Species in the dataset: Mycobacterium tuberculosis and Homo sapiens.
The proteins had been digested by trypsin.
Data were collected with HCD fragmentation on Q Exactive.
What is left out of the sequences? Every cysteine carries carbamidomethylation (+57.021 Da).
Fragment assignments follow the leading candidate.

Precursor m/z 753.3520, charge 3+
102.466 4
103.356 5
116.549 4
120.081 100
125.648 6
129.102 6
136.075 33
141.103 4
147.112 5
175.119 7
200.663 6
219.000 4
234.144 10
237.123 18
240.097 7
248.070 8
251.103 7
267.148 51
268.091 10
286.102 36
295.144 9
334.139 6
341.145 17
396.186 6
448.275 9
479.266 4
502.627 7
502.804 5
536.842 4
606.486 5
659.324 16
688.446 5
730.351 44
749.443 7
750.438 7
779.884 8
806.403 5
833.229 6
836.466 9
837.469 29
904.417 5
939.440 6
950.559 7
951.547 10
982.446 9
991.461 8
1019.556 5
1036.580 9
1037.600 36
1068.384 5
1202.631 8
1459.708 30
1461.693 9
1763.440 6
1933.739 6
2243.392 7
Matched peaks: 175.12 -> y(1); 659.32 -> y(5); 806.40 -> y(6); 991.46 -> y(8); 1459.71 -> y(13); 730.35 -> y(13)++; 779.88 -> y(14)++; 982.45 -> y(18)++; 295.14 -> b(2); 267.15 -> a(2); 248.07 -> internal SC; 341.15 -> internal PGAD; 120.08 -> imm(F)
Best candidate: FFSASCVPGADKGQFPNLCR - 90%
Modifications: only the fixed ones | Monoisotopic mass: 2257.0408 Da | Bond coverage: 7 of 19 | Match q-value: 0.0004 | Protein match: Lactotransferrin (LTF, P02788) | Taxon: Homo sapiens | Neutral mass: 2257.034 Da | Order taken from the database: S3-C6, P8-K12, G13-Q14, P16-C19